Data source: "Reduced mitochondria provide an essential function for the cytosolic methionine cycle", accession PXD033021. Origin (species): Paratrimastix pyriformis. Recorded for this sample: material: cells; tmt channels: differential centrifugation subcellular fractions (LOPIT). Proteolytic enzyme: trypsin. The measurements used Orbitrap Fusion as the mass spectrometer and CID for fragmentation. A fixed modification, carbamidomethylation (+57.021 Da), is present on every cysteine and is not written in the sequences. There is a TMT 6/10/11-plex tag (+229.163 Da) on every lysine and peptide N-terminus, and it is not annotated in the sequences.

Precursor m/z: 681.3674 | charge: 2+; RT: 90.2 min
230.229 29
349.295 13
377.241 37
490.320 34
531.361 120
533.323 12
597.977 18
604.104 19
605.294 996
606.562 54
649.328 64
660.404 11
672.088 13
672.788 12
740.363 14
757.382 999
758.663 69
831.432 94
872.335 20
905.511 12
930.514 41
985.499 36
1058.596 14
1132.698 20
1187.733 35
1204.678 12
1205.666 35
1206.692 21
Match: FLDPEVQER (confidence 0.99)
Modified residues: only the fixed ones
Theoretical neutral mass: 1360.7190 Da
Precursor mass error: +0.9 ppm
Cleavages seen: 6 of 8
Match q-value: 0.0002
Neutral mass: 1360.720 Da
Peaks accounted for:
230.229 29 ?
349.295 13 ?
377.241 37 b(1)
490.320 34 b(2)
531.361 120 ?
533.323 12 ?
597.977 18 ?
604.104 19 ?
605.294 996 ?
606.562 54 ?
649.328 64 ?
660.404 11 ?
672.088 13 ?
672.788 12 ?
740.363 14 y(6)-NH3
757.382 999 y(6)
758.663 69 ?
831.432 94 b(5)
872.335 20 ?
905.511 12 ?
930.514 41 b(6)
985.499 36 y(8)
1058.596 14 b(7)
1132.698 20 ?
1187.733 35 ?
1204.678 12 ?
1205.666 35 ?
1206.692 21 ?